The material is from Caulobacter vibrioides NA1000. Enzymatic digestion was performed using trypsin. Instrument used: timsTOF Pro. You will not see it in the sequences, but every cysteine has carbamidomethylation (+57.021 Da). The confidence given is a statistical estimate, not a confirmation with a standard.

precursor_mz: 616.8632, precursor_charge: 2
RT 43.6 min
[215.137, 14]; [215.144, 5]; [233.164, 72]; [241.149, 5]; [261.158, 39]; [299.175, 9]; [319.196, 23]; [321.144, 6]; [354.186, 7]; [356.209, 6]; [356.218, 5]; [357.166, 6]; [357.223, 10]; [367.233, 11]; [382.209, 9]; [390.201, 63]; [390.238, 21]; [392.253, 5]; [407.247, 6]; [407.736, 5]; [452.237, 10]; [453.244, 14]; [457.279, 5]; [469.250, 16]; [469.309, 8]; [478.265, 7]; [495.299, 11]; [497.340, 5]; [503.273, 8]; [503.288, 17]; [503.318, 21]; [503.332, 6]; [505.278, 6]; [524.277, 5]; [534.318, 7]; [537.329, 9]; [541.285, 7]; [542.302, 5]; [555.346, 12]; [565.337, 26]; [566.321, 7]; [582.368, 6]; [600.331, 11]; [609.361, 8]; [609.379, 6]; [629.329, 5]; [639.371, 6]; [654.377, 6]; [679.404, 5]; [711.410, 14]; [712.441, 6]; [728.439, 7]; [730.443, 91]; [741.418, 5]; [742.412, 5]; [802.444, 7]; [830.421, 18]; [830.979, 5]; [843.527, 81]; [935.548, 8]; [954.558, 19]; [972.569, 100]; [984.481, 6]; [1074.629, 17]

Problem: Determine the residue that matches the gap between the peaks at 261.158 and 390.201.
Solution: Delta = 129.043; match: glutamate (E) (residue mass 129.043).

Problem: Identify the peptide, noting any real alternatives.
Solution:
* FIELLNLATAK, 0.99

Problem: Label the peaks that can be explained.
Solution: y(9)+ (972.569) | y(7)+ (730.443) | y(8)+ (843.527) | a(2)+ (233.164) | b(3)+ (390.201) | b(2)+ (261.158) | y(3)+ (319.196) | y(5)+ (503.318) | y(4)+ (390.238) | y(9)-H2O+ (954.558) | b(4)+ (503.288) | y(6)-NH3+ (600.331) | int(IEL) (356.218)

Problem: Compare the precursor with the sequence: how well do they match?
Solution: A theoretical m/z of 616.8661 puts the error at -4.7 ppm.

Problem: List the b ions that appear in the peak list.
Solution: b2, b3 and b4.

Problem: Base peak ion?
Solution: m/z 972.569 is y(9)+: the last 9 residues (ELLNLATAK), charge 1+.